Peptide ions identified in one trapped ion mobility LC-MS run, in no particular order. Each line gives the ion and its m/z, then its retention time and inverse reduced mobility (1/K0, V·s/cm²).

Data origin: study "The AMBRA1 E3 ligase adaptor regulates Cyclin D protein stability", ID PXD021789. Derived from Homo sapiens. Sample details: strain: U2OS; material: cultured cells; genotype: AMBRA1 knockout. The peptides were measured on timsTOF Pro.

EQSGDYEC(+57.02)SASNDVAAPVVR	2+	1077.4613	14.8	1.172
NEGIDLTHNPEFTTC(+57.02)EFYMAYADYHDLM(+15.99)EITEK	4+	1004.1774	34.0	1.124
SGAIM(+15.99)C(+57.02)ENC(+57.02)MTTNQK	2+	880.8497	7.8	1.083
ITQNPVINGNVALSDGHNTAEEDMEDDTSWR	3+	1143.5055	22.2	1.102
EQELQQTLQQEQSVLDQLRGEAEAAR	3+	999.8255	29.4	1.066
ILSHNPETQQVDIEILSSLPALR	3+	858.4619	31.7	1.004
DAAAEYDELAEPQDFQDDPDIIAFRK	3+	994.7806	26.9	1.035
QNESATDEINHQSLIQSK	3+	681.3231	12.7	0.866
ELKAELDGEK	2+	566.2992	7.1	0.914
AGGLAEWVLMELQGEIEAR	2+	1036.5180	41.8	1.185
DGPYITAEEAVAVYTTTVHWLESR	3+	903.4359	43.5	1.115
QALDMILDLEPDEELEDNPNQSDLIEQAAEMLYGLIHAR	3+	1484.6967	47.0	1.256
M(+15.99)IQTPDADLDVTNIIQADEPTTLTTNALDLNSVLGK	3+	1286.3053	36.6	1.225
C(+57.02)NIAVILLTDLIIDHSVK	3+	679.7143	42.7	0.991
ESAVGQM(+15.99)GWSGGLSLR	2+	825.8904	20.0	1.073
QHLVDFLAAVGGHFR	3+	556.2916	27.4	0.880
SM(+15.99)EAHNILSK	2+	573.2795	5.0	0.914
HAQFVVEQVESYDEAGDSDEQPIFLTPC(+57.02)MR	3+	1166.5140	28.0	1.116
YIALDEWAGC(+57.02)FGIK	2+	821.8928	31.1	1.071
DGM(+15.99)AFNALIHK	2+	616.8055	15.8	0.942
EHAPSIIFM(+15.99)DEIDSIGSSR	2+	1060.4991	24.2	1.194
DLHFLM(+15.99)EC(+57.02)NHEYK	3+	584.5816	15.5	0.877
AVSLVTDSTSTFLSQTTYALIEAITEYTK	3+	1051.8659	47.0	1.262
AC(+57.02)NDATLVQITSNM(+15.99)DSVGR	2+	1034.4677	18.3	1.180
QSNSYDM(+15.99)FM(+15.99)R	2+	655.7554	9.4	0.928
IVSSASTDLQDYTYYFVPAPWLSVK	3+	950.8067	37.5	1.098
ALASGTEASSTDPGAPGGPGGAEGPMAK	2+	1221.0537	14.1	1.253
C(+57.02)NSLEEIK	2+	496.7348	8.6	0.862
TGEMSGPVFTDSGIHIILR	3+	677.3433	26.7	0.899
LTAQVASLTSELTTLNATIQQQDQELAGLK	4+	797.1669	37.8	0.987
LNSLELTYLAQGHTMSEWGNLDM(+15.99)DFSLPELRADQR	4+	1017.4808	46.5	1.006
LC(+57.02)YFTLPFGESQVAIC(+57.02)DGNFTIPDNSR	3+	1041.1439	35.0	1.229
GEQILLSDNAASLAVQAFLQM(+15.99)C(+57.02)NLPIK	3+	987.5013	40.4	1.134
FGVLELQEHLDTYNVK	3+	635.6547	24.7	0.916
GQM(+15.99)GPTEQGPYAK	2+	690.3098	5.9	0.955
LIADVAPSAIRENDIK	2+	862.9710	18.3	1.143
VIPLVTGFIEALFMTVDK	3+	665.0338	47.1	0.977
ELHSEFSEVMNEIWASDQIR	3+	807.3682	32.3	0.961
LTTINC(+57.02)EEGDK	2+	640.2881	7.2	0.901
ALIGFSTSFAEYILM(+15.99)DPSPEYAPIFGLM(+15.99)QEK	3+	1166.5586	41.6	1.168
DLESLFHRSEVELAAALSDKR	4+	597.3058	33.4	0.865
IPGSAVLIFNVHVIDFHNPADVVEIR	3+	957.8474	34.4	1.127
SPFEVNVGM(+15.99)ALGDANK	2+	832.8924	22.0	1.068
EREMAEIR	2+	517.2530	4.6	0.860
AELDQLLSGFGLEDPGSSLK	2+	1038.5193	34.2	1.210
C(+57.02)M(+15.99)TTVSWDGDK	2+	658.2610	10.6	0.930
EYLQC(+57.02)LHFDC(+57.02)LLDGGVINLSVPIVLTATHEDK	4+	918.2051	38.9	1.082
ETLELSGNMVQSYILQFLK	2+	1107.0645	41.5	1.239
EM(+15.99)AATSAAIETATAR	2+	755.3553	12.1	1.018
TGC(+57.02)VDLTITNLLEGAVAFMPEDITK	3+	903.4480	43.7	1.126
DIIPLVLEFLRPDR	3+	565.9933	40.6	0.876
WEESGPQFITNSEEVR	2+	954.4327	20.1	1.131
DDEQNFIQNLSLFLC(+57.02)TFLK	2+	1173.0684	47.1	1.269
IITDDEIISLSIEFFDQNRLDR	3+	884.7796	40.2	0.985
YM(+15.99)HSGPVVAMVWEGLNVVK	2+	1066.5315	30.5	1.243
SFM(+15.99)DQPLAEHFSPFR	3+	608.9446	22.9	0.881
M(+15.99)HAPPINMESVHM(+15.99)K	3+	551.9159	10.1	0.858